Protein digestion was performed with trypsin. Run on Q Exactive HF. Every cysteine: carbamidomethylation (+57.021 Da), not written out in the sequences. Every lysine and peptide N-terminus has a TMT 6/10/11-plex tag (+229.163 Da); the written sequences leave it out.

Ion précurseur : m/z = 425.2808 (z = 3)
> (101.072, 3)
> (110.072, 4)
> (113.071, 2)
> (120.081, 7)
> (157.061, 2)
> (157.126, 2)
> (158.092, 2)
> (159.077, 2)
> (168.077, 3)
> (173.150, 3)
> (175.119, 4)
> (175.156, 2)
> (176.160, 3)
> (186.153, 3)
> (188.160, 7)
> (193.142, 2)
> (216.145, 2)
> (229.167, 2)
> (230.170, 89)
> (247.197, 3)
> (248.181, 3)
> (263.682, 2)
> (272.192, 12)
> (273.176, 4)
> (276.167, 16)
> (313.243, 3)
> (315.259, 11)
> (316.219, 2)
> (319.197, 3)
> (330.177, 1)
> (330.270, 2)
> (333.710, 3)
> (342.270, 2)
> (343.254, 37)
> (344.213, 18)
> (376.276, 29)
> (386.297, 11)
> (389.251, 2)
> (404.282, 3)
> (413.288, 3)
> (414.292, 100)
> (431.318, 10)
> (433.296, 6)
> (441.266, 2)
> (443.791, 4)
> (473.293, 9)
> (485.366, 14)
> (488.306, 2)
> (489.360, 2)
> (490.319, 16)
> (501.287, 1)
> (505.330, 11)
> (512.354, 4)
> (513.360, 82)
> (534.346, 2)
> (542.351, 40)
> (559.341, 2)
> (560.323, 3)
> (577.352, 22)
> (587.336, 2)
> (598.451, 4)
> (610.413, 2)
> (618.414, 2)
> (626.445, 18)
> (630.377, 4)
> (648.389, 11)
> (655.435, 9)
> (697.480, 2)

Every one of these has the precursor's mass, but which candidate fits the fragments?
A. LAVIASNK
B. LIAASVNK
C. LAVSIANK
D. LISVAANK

Chosen: A (LAVIASNK). b and y ions matched in the spectrum: 9 for A, 3 for B, 5 for C and 3 for D.

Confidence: almost certain, 99%
Peak annotations:
  414.29 b2
  230.17 tag ion
  513.36 b3
  343.25 b1
  376.28 y1
  577.35 y3
  626.45 b4
  490.32 y2
  485.37 a3
  386.30 a2
  315.26 a1
  648.39 y4
  473.29 y2-NH3
  630.38 y4-H2O
  598.45 a4
  560.32 y3-NH3
  697.48 b5
  559.34 y3-H2O
  159.08 internal AS